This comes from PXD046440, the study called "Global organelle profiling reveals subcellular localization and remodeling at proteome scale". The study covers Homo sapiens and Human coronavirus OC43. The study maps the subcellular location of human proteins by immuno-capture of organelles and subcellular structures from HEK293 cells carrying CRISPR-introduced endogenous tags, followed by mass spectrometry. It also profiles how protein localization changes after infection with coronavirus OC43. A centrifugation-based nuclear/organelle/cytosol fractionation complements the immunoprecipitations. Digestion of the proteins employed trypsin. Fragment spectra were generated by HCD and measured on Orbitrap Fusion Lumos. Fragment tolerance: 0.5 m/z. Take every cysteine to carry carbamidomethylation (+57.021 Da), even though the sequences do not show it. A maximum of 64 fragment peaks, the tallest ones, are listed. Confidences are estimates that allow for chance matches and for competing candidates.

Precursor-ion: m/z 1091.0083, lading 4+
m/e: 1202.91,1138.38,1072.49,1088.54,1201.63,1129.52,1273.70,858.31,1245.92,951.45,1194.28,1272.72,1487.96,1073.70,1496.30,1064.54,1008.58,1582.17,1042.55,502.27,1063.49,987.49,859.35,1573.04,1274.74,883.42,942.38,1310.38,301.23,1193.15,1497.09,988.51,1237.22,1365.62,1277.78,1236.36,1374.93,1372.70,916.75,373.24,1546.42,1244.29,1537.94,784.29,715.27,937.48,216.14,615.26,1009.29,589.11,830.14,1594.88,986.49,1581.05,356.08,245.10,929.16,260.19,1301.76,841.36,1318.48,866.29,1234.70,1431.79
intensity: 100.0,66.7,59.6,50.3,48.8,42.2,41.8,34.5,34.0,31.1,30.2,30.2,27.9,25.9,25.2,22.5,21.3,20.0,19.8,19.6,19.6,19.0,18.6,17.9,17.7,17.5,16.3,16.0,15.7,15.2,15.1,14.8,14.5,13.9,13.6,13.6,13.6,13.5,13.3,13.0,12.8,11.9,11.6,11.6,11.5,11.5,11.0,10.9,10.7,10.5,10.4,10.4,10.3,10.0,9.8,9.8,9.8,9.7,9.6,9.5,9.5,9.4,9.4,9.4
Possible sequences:
1) QREEQLVSFDSHEEWNQMQSQEDEVAITEQDLELIK: good
Modified residues: none
Elemental formula: C185H286N50O70S
Matched intensity: 25%
Bonds covered: 11 of 35
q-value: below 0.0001
Measured neutral mass: 4360.004 Da
Order taken from the database: Q1-E4, Q5-L6, S8-V25, E29-D31, I35-K36
Marked peaks: {"y(2)": 260.19, "y(3)": 373.24, "y(4)": 502.27, "y(5)": 615.26, "b(6)": 784.29, "y(7) or b(14)^2+": 858.31, "b(7)": 883.42, "y(8)": 987.49, "y(8) 13C": 988.51, "y(9)": 1088.54, "y(10)": 1201.63, "y(11)": 1272.72, "y(32)^3+": 1273.70, "b(26)^2+": 1581.05}